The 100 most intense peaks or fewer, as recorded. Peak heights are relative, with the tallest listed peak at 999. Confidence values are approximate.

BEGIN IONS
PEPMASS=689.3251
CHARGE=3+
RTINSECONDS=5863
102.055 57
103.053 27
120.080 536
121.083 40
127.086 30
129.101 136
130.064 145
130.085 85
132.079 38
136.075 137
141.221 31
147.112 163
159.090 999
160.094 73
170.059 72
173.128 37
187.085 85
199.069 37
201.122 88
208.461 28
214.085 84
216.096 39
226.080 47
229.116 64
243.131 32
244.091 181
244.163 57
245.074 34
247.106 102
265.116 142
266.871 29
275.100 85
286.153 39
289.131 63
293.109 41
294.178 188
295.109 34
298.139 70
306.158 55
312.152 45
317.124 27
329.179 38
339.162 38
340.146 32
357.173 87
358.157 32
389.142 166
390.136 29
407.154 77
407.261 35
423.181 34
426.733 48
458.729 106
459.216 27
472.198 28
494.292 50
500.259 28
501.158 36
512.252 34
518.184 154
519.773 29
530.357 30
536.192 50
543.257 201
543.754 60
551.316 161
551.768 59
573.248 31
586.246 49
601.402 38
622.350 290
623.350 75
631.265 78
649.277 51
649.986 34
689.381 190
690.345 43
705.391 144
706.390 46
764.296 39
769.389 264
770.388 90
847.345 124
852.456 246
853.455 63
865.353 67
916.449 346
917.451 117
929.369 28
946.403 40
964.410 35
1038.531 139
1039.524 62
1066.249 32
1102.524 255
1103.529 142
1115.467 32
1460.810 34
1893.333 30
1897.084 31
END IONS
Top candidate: EYNELDTVWFM[Oxidation]AGSLFK
Chance of being right: 99%
Mods: oxidation on M11
Chemical formula: C96H136N20O29S
Theoretical neutral mass: 2064.9503 Da
Backbone bonds with an ion: 15 of 16
Neutral mass: 2064.953 Da
Stretches of unproven order: E1-Y2
Assigned peaks: {"159.090": "Imm-W", "120.080": "Imm-F", "916.449": "y8", "622.350": "y6", "769.389": "y7", "1102.524": "y9", "852.456": "y8-CH4SO", "543.257": "y9-NH3++", "294.178": "y2", "244.091": "int NE", "389.142": "b3-H2O", "147.112": "y1", "551.316": "y5", "518.184": "b4-H2O", "705.391": "y7-CH4SO", "1103.529": "y9 iso1", "265.116": "a2", "1038.531": "y9-CH4SO", "136.075": "Imm-Y", "129.101": "y1-H2O", "847.345": "b7-H2O", "917.451": "y8 iso1", "458.729": "y8++", "770.388": "y7 iso1", "201.122": "int TV", "357.173": "int NEL", "130.085": "y1-NH3", "275.100": "b2-H2O", "631.265": "b5-H2O", "407.154": "b3", "623.350": "y6 iso1", "160.094": "Imm-W iso1", "865.353": "b7", "229.116": "int LD", "853.455": "y8-CH4SO iso1", "543.754": "y9-NH3++ iso1", "551.768": "y9++", "102.055": "a1", "649.277": "b5", "536.192": "b4", "494.292": "y4", "426.733": "y8-CH4SO++", "226.080": "int NE-H2O", "706.390": "y7-CH4SO iso1", "293.109": "b2", "121.083": "Imm-F iso1", "946.403": "b8-H2O", "764.296": "b6", "216.096": "int AGS", "286.153": "int VW", "329.179": "int AGSL", "339.162": "int NEL-H2O", "173.128": "int TV-CO", "964.410": "b8", "407.261": "y3", "295.109": "int FM[Oxidation]", "358.157": "int ELD", "243.131": "int EL", "340.146": "int ELD-H2O", "519.773": "y9-CH4SO++", "472.198": "int NELD"}

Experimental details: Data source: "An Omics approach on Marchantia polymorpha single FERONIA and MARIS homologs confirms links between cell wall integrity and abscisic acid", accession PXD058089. The biological source of the sample is Marchantia polymorpha. Enzymatic digestion was performed using trypsin. Instrument: Q Exactive Plus; fragmentation: HCD.